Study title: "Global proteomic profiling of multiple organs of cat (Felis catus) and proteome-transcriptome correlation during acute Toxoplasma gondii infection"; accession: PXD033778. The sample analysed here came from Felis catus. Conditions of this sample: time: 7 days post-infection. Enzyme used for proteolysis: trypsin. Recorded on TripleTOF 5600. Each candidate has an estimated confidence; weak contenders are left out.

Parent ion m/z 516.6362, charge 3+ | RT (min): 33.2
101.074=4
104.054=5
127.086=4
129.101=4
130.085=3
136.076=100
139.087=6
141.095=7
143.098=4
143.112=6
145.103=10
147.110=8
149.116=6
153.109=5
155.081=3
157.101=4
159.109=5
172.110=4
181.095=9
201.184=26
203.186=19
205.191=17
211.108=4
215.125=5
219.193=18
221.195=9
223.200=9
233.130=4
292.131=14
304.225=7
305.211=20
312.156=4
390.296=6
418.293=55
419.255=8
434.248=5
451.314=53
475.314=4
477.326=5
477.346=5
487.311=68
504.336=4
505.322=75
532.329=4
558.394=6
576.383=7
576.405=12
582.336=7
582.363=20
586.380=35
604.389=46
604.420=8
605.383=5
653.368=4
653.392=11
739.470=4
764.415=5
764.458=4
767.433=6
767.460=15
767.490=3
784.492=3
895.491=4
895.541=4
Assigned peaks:
104.05	imm(M)
136.08	imm(Y)
305.21	tag ion
390.30	a1
418.29	b1
451.31	y1
477.33	a2
487.31	b2-H2O
505.32	b2
576.41	a3
582.36	y2
586.38	b3-H2O
604.39	b3
653.39	y3
764.42	y4-NH3
767.46	b4
Hits:
- [+304.2054]-LSVYQAMK[+304.2054] (confidence 99%)
PTMs: an iTRAQ 8-plex tag on the N-terminus and an iTRAQ 8-plex tag on K8 | Share of listed intensity explained: 62% | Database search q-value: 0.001 | Taxon: Felis catus | Neutral mass: 1546.887 Da | Stretches of unproven order: none